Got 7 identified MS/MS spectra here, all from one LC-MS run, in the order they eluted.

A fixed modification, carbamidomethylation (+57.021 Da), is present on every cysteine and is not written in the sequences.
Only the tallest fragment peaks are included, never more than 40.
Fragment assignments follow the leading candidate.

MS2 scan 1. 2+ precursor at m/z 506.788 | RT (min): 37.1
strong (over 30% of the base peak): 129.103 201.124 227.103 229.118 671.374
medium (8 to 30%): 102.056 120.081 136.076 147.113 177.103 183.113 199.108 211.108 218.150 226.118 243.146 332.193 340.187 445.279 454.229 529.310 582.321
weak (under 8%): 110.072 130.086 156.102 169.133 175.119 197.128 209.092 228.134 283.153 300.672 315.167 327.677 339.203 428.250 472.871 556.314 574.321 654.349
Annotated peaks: 102.056 is a1; 199.108 is int. PE-28; 201.124 is a2; 209.092 is int. PE-18; 211.108 is b2-18; 218.150 is y2; 227.103 is int. PE; 228.134 is int. LN; 229.118 is b2; 243.146 is int. NK; 315.167 is y3-17; 327.677 is y6-17(2+); 332.193 is y3; 340.187 is int. LPE; 428.250 is y4-17; 445.279 is y4; 454.229 is int. PELN; 556.314 is y5-18; 574.321 is y5; 654.349 is y6-17; 671.374 is y6
Leading candidate: EVLPELNKA
Estimated confidence: firm, 99%
Source protein: Aminotransferase (TPE_1960, S6A8U4)
Residues: 625-633
Precursor neutral mass: 1011.561 Da
Order not fixed by the main ion series: E1-V2, K8-A9

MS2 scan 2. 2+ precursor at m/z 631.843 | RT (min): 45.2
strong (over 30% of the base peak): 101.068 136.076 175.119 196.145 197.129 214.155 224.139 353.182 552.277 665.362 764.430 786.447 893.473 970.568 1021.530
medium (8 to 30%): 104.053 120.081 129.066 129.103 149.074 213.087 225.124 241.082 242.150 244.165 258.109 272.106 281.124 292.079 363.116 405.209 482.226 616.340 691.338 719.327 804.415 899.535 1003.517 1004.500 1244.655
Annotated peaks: 120.081 is imm. F; 175.119 is y1; 214.155 is a2; 224.139 is b2-18; 225.124 is b2-17; 242.150 is b2; 258.109 is int. QE; 353.182 is b3-17; 405.209 is y3; 482.226 is b4-17; 552.277 is y4; 665.362 is y5; 764.430 is y6; 893.473 is y7; 1003.517 is y8-18; 1004.500 is y8-17; 1021.530 is y8
Leading candidate: QLQEVLFTER
Estimated confidence: firm, 99%
Precursor neutral mass: 1261.671 Da
Order not fixed by the main ion series: Q1-L2, T8-E9

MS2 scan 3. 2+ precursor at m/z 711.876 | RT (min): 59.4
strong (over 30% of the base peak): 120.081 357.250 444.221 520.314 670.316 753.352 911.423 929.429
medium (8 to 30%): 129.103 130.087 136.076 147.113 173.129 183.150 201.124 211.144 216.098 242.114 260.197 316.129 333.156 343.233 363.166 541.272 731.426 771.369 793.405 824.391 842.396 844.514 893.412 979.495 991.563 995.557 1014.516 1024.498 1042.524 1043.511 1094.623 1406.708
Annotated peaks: 120.081 is imm. F; 216.098 is b2; 731.426 is y6; 844.514 is y7; 991.563 is y8
Leading candidate: QSSEFIQLMLAR
Estimated confidence: good, 90%
Source protein: Treponemal membrane protein (TPE_0312, S5ZXV9)
Residues: 63-74
Precursor neutral mass: 1421.737 Da
Order not fixed by the main ion series: Q1-S2, S3-E4, Q7-R12
Further peaks fit a co-eluting peptide: RTADPETASLVTNFIYPLK [z=3] - 147.113 is y1; 260.197 is y2; 357.250 is y3; 444.221 is b4; 520.314 is y4; 541.272 is b5; 670.316 is b6; 842.396 is b8; 929.429 is b9; 995.557 is y8; 1094.623 is y9

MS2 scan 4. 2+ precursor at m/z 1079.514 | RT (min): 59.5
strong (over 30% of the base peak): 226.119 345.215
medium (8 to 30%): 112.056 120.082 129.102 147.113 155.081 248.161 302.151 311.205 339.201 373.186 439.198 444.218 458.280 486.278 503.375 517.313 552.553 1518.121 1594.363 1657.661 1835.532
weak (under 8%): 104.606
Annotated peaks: 120.082 is imm. F; 129.102 is y1-18; 147.113 is y1; 155.081 is int. PG; 226.119 is int. PGA; 248.161 is y2; 302.151 is b3; 339.201 is int. PGAI; 345.215 is y3; 373.186 is b4; 439.198 is int. QYF; 458.280 is a5; 486.278 is b5
Leading candidate: FPGAIQYFGDSEVCEIPTK
Estimated confidence: good, 90%
Source protein: Pyrophosphate--fructose 6-phosphate 1-phosphotransferase (pfp, S5ZR87)
Residues: 526-544
Precursor neutral mass: 2157.013 Da
Order not fixed by the main ion series: F1-G3, Q6-I16

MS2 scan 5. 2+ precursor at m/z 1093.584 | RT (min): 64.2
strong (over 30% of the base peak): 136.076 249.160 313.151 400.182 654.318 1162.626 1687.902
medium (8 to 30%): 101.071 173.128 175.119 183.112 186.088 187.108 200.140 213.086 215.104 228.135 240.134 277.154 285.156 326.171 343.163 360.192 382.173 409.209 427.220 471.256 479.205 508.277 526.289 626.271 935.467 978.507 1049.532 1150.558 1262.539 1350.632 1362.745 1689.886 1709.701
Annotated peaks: 101.071 is imm. Q; 187.108 is a2; 215.104 is b2; 285.156 is int. VQG; 326.171 is int. PDI; 343.163 is b3; 382.173 is b4-18; 400.182 is b4; 427.220 is int. PDIT; 526.289 is int. PDITV; 978.507 is y10; 1049.532 is y11; 1162.626 is y12; 1362.745 is y14; 1687.902 is y17
Leading candidate: DVQGVPDITVLATGSEVSTAVK
Estimated confidence: good, 90%
Source protein: Transketolase (tkt, S6A4J8)
Residues: 579-600
Precursor neutral mass: 2185.153 Da
Order not fixed by the main ion series: D1-V2, P6-I8, T9-V10, T13-K22

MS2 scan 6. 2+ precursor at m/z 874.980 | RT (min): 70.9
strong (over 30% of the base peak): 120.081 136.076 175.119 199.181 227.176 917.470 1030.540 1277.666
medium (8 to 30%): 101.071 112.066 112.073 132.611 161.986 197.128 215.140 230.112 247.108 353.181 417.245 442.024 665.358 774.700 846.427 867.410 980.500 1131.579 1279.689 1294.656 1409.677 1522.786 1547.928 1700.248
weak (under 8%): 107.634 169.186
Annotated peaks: 136.076 is imm. Y; 175.119 is y1; 197.128 is int. TL-18; 199.181 is a2; 215.140 is int. TL; 227.176 is b2; 417.245 is y3; 846.427 is y7; 917.470 is y8; 1030.540 is y9; 1131.579 is y10; 1294.656 is y11; 1409.677 is y12; 1522.786 is y13
Leading candidate: LILDYTLASLNDLER
Estimated confidence: firm, 99%
Source protein: Uncharacterized protein (TPE_2434, S6A1U2)
Residues: 32-46
Precursor neutral mass: 1747.945 Da
Order not fixed by the main ion series: S9-D12, L13-E14

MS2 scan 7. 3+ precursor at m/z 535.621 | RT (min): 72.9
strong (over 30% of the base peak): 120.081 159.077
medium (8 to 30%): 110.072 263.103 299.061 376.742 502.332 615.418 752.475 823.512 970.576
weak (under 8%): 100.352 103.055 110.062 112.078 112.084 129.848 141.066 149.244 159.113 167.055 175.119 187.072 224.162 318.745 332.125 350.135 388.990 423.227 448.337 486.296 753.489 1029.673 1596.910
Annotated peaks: 110.072 is imm. H; 120.081 is imm. F; 159.077 is a2; 175.119 is y1; 187.072 is b2; 263.103 is int. FD; 332.125 is int. FDS-18; 350.135 is int. FDS; 376.742 is y6(2+); 502.332 is y4; 615.418 is y5; 752.475 is y6; 823.512 is y7; 970.576 is y8
Leading candidate: DAFDSVFAHLLLTR
Estimated confidence: firm, 99%
Source protein: Phosphoenolpyruvate-protein phosphotransferase (ptsI, S5ZX53)
Residues: 133-146
Precursor neutral mass: 1603.841 Da
Order not fixed by the main ion series: D1-A2, F3-V6, L11-T13

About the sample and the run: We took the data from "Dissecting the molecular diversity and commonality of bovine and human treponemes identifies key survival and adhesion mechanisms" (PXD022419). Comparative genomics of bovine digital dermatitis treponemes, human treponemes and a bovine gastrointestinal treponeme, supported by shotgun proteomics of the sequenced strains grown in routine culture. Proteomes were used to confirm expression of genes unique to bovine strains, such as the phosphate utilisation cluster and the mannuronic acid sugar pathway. Sample conditions: organism: Treponema pedis; material: cell pellet. Digestion of the proteins employed trypsin. Tandem mass spectra were obtained on Q Exactive.